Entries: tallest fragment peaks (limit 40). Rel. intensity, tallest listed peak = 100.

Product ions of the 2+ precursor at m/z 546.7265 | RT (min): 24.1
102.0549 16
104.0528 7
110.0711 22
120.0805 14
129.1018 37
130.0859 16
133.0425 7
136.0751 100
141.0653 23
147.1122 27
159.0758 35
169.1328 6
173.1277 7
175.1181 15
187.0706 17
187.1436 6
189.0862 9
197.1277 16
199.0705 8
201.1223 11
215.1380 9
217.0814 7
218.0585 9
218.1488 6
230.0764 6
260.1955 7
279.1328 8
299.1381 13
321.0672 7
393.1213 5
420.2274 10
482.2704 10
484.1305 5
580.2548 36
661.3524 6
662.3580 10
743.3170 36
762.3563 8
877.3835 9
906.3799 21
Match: GEYYC[Carbamidomethyl]C[Carbamidomethyl]IK
Confidence in the match: 0.99
Formula: C47H69N11O15S2
Theoretical neutral mass: 1091.4416 Da
Matched intensity: 60%
Bonds covered: 6 of 7
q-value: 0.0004
From protein: Uncharacterized protein LOC116305849 (LOC116305849, A0A6P8J0I3)
Location: 327-334
Matched peaks:
y1 147.11
y2 260.20
y3 420.23
y4 580.25
y5 743.32
y6 906.38
b2 187.07
y1-H2O 129.10
y1-NH3 130.09
a2 159.08
int(C[Carbamidomethyl]C[Carbamidomethyl]) 321.07
int(YC[Carbamidomethyl]C[Carbamidomethyl]) 484.13
Imm-E 102.05
Imm-C(cam) 133.04
Imm-Y 136.08

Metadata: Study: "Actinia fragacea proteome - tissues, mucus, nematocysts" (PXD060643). The sample was sourced from Actinia fragacea. The sample: extract: SDT buffer protein extract, trypsin digest. Protease for the digest: trypsin. MS/MS on Q Exactive HF, fragmentation by HCD.